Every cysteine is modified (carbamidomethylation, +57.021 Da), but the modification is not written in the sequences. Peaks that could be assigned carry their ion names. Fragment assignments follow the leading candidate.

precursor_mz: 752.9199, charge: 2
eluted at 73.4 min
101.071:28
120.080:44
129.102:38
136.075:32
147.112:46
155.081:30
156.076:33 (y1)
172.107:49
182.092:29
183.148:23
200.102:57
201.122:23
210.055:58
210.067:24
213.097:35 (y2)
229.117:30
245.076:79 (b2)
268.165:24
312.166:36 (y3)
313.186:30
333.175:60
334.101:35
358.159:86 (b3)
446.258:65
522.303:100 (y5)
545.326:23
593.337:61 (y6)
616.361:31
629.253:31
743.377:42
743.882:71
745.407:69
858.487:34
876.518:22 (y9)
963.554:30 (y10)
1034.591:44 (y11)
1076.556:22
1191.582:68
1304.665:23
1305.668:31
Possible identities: {"EDIIASGLIAPIVGH": "very high"}
PTMs: none; Formula: C68H113N17O21; Precursor error: -3.0 ppm; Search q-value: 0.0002; Cleavage: one end was not made by the enzyme

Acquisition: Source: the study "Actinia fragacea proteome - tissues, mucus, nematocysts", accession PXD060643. The sample was sourced from Actinia fragacea. Sample conditions: extract: SDT buffer protein extract, trypsin digest. Peptides were generated by digestion with trypsin. Tandem mass spectra were obtained on Q Exactive HF by means of HCD fragmentation.